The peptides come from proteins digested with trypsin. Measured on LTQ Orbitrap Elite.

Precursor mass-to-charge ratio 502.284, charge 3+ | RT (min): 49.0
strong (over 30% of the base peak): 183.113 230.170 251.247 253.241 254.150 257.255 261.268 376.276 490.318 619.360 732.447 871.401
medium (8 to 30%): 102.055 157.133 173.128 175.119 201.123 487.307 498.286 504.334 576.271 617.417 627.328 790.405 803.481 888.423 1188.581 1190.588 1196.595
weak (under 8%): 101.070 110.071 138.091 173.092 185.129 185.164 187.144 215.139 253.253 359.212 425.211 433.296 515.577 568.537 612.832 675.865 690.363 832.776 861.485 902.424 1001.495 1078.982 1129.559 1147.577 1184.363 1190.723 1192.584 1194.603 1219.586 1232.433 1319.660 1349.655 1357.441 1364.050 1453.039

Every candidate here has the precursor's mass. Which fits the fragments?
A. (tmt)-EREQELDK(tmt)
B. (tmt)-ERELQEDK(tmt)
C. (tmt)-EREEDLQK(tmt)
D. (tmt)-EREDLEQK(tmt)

Choice C ((tmt)-EREEDLQK(tmt)). The number of matched b and y ions is 4 for A, 4 for B, 8 for C and 6 for D.

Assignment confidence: 0.99
Peak assignments:
101.070  imm Q
102.055  imm E
230.170  cleaved tag
359.212  b1
376.276  y1
487.307  y2-NH3
498.286  b2-NH3
504.334  y2
617.417  y3
627.328  b3-NH3
732.447  y4
861.485  y5
871.401  b5-NH3
888.423  b5
1129.559  b7